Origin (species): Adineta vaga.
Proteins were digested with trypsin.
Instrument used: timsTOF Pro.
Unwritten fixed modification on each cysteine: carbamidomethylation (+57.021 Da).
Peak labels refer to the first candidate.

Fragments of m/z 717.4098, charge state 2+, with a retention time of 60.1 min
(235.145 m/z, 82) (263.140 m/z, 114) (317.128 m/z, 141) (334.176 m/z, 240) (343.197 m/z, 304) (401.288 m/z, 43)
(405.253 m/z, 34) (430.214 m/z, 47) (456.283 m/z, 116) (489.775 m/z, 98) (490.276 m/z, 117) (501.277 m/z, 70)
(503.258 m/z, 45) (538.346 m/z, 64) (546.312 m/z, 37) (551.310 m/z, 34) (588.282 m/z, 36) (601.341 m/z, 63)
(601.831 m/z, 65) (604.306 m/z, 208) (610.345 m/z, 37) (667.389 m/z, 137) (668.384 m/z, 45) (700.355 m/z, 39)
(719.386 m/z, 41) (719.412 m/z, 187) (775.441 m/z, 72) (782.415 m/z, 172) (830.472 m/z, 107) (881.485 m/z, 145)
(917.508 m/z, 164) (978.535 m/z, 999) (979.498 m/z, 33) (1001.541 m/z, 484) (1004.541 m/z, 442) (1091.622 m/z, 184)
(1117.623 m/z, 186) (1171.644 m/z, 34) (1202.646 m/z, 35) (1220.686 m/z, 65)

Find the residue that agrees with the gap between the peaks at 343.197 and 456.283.
The match is leucine or isoleucine (L/I): gap 113.086, residue mass 113.084.

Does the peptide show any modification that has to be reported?
No reportable modification.

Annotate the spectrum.
343.197 is b3, 401.288 is y3, 456.283 is b4, 489.775 is y8++, 490.276 is y8++ M+1, 538.346 is y4, 546.312 is y9++, 601.341 is y10-H2O++, 601.831 is y10-NH3++, 610.345 is y10++, 667.389 is y5, 782.415 is y6, 881.485 is y7, 978.535 is y8, 1091.622 is y9, 1202.646 is y10-NH3

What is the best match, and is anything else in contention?
1. TLQLPVDEHLLR: 99%

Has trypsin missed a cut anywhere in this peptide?
Count: 0.

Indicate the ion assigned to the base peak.
The signal at m/z 978.535 is annotated y8: the last 8 residues (PVDEHLLR), charge 1+.

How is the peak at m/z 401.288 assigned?
Ion y3 is the peak at m/z 401.288: the last 3 residues (LLR), charge 1+.